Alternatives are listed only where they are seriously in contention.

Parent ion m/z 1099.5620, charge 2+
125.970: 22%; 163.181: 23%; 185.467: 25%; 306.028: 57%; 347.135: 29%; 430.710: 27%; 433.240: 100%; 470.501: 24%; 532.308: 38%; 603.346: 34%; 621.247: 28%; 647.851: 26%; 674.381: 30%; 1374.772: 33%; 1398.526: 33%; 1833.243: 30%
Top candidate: VSQM(+15.99)AQYFEPLTLAAVGAASK (90%)
Molecular formula: C98H156N24O31S
Precursor mass error: +0.2 ppm
Matched intensity: 47%
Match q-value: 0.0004
Organism: Homo sapiens
Neutral mass: 2197.109 Da
Order taken from the database: V1-Y7, F8-L13, G17-K21
Peak annotations:
* 347.135 = internal QM(+15.99)A
* 433.240 = y5
* 532.308 = y6
* 603.346 = y7
* 674.381 = y8
* 1374.772 = y14

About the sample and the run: The material is from Homo sapiens. Experimental condition: run type: fraction series; material: kidney cortex biopsy, pooled; fraction: gel slice 01. The enzyme used for digestion was trypsin. Acquisition instrument: Q Exactive HF.